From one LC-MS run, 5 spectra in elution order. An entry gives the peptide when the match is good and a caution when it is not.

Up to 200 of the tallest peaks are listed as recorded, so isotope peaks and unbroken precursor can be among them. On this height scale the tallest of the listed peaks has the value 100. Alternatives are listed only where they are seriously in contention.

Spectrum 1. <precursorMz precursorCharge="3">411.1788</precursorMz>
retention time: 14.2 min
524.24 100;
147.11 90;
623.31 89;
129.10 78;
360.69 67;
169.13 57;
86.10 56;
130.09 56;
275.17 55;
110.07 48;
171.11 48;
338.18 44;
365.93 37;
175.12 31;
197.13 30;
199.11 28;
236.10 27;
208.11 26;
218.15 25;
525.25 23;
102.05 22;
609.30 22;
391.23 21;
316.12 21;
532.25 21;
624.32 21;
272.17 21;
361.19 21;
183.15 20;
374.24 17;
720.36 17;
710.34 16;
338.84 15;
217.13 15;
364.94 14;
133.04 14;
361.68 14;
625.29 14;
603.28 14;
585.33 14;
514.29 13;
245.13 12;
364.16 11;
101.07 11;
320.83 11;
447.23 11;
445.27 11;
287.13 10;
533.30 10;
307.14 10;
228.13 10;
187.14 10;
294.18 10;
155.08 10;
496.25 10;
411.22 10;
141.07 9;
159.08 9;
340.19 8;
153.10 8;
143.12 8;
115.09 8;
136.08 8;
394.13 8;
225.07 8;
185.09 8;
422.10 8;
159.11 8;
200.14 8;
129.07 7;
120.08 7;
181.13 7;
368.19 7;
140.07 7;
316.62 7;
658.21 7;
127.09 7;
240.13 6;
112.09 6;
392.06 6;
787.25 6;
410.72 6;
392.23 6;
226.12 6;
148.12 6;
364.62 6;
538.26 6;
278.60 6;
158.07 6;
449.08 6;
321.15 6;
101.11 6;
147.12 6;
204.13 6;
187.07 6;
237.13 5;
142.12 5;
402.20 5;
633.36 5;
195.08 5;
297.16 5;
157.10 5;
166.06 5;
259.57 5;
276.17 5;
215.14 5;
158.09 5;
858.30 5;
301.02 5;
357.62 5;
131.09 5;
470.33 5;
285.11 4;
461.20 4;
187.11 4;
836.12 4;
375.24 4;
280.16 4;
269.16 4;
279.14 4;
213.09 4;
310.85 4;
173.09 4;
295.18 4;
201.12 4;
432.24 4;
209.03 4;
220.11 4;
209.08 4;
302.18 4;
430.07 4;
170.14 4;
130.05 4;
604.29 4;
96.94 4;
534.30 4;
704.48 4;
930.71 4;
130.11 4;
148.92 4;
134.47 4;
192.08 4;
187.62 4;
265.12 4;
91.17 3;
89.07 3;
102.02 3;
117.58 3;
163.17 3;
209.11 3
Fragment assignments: y(1) +K at 147.11; y(2) +A at 218.15; y(3) +G at 275.17; y(4) +V at 374.24; y(4) 2+ at 187.62; y(5) +A at 445.27; b(6) at 658.21; b(7) +E at 787.25; b(7) 2+ at 394.13; b(8) +A at 858.30; y(1)-H2O at 129.10; y(1)-NH3 at 130.09; y(2)-H2O at 200.14; y(2)-NH3 at 201.12; y(6)-NH3 2+ at 279.14; b(4)-H2O at 430.07; int AVG at 228.13; int PIEA at 411.22; imm. L/I at 86.10; imm. K at 101.11; imm. E at 102.05; imm. H at 110.07; y(1)-H2O 13C at 130.11; y(1)-NH3 13C at 131.09; y(1) 13C at 148.12; y(3) 13C at 276.17; y(4) 13C at 375.24
Suggested sequence: GEAHPIEAVGAK plus an iron(III) ion in place of three protons (+52.911 Da), site not determined
Estimated probability: 0.90
Measured neutral mass: 1230.515 Da

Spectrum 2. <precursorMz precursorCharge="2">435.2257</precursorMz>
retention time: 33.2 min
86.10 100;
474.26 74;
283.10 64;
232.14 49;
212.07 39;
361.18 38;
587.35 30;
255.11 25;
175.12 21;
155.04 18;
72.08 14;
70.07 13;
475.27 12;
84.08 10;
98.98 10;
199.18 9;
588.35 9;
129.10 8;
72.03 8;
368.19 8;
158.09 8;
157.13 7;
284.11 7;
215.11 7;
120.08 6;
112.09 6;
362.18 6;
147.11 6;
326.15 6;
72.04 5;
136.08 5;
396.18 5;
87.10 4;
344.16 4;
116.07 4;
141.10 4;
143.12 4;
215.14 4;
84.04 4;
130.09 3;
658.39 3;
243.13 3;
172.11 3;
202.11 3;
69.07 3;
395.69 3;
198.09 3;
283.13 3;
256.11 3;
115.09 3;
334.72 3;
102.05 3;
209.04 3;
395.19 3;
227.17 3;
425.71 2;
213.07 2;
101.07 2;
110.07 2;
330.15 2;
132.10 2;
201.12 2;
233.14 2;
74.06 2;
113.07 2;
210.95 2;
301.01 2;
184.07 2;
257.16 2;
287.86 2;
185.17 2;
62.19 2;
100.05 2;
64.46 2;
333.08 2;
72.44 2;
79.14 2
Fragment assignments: y(1) +R at 175.12; y(2) +G at 232.14; y(3) +E at 361.18; y(4) +I at 474.26; y(5) +I at 587.35; y(6) +A at 658.39; b(2) +GN[Ammonia-loss] at 155.04; b(3) +G at 212.07; b(4) +A at 283.10; b(5) +I at 396.18; y(1)-NH3 at 158.09; y(2)-NH3 at 215.11; y(3)-NH3 at 344.16; a(3) at 184.07; a(4) at 255.11; a(5) at 368.19; int II-CO at 199.18; int IE-CO at 215.14; int II at 227.17; int IE at 243.13; imm. E-H2O at 84.04; imm. L/I at 86.10; imm. E at 102.05; imm. R-NH3 at 112.09; imm. L/I 13C at 87.10; b(3) 13C at 213.07; y(2) 13C at 233.14; a(4) 13C at 256.11; b(4) 13C at 284.11; y(3) 13C at 362.18; y(4) 13C at 475.27; y(5) 13C at 588.35
Suggested sequence: GN[Ammonia-loss]GAIIEGR
Estimated probability: 0.75
Measured neutral mass: 868.437 Da

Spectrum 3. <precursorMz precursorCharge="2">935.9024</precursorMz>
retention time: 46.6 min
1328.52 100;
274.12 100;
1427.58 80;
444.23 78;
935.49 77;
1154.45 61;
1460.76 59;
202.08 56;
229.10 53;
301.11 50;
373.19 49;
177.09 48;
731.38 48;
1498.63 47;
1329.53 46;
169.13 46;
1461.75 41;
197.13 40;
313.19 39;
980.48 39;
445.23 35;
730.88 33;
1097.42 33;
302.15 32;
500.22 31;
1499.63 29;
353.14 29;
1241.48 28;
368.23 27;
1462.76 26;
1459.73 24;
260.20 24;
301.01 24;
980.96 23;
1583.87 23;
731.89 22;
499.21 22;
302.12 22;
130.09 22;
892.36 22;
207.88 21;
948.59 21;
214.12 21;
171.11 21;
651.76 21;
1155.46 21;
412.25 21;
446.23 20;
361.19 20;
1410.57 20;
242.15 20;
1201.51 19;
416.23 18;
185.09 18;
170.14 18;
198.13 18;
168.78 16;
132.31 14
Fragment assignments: y(2) +SA at 177.09; y(11) at 1097.42; y(12) +G at 1154.45; y(13) +S at 1241.48; y(14) +S at 1328.52; y(15) +V at 1427.58; y(16) +A at 1498.63; b(3) +AAM at 274.12; b(4) +V at 373.19; b(5) +A at 444.23; y(15)-NH3 at 1410.57; a(5) at 416.23; int AMV at 302.15; b(5) 13C at 445.23; b(5) 13C2 at 446.23; y(14) 13C at 1329.53; y(16) 13C at 1499.63
Suggested sequence: AAMVAVSSGPSPSNGEETSA, carrying a sodium ion in place of a proton (+21.982 Da) at an undetermined site
Estimated probability: 0.40
Measured neutral mass: 1869.790 Da

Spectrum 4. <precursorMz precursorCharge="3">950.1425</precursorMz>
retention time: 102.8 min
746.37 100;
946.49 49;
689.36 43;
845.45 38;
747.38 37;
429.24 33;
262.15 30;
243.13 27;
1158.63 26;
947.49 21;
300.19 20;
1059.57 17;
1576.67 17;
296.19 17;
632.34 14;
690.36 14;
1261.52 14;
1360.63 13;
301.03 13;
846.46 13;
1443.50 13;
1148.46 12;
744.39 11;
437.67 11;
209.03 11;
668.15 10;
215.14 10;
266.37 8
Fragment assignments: y(2) +SR at 262.15; y(6) at 632.34; y(7) +G at 689.36; y(8) +G at 746.37; y(9) +V at 845.45; y(10) +T at 946.49; y(11) +L at 1059.57; y(12) +V at 1158.63; b(3) +SVL at 300.19; b(4) +E at 429.24; b(7) +PAF at 744.39; b(15) at 1576.67; int LT at 215.14; int LE at 243.13; y(7) 13C at 690.36; y(8) 13C at 747.38; y(9) 13C at 846.46; y(10) 13C at 947.49
Suggested sequence: SVLEPAFGANSDQMEIVLTVGGAVAESR as its M+1 isotope
Estimated probability: 0.90
Elemental formula: C122H199N33O43S
Measured neutral mass: 2847.406 Da (M+1 peak)

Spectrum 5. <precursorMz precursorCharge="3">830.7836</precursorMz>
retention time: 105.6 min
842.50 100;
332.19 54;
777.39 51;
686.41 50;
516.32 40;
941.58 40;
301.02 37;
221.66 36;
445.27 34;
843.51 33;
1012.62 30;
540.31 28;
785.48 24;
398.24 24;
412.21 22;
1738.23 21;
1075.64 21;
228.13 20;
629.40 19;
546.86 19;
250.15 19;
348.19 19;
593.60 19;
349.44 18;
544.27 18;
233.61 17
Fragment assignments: y(3) +NAK at 332.19; y(4) +L at 445.27; y(5) +A at 516.32; y(6) +L at 629.40; y(7) +G at 686.41; y(8) +V at 785.48; y(9) +G at 842.50; y(10) +V at 941.58; y(11) +A at 1012.62; b(3) +LSF at 348.19; y(5)-NH3 2+ at 250.15; b(5)-H2O at 544.27; int LN at 228.13; y(9) 13C at 843.51
Suggested sequence: LSFVDMATGSLGQGLAVGVGLALNAK as its M+1 isotope
Estimated probability: 0.90
Elemental formula: C110H185N29O34S
Measured neutral mass: 2489.329 Da (M+1 peak)

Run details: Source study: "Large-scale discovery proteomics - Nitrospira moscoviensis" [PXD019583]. The material is from Nitrospira moscoviensis. Sample conditions: run type: fraction series; strain: M-1; genome: NZ_CP011801.1; material: cells; medium: NOB mineral salts medium with nitrite; setting: membrane bioreactor, steady state; extract: soluble protein fraction, high pH reversed-phase fractionated; fraction: high pH fraction 2. The proteins had been digested by trypsin. The instrument in this experiment was Q Exactive.